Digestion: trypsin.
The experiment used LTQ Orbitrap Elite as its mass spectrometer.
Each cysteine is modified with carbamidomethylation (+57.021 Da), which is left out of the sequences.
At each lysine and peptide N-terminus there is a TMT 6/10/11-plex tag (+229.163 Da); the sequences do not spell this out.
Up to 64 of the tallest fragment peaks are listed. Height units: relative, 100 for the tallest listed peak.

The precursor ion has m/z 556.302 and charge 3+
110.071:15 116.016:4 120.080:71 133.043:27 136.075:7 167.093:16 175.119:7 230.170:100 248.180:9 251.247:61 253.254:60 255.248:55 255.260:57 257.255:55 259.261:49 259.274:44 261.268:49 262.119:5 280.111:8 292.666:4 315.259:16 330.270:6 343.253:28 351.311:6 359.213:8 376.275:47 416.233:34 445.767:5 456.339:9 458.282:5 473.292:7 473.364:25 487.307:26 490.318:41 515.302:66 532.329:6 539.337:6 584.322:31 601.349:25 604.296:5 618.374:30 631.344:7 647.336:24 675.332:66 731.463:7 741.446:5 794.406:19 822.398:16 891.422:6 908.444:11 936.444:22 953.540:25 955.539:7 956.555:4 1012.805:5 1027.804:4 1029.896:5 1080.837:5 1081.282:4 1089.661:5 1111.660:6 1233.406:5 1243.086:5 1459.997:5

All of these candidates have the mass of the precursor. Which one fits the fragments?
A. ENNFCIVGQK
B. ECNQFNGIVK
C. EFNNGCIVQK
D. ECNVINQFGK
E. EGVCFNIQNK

E.

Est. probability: 99%
Marked peaks:
230.17,intact tag
120.08,F immonium
515.30,b3
675.33,b4
376.28,y1
490.32,y2
416.23,b2
618.37,y3
133.04,C(cam) immonium
487.31,a3
601.35,y3-NH3
647.34,a4
936.44,b6
794.41,a5
822.40,b5
908.44,a6
359.21,b1
473.29,y2-NH3
731.46,y4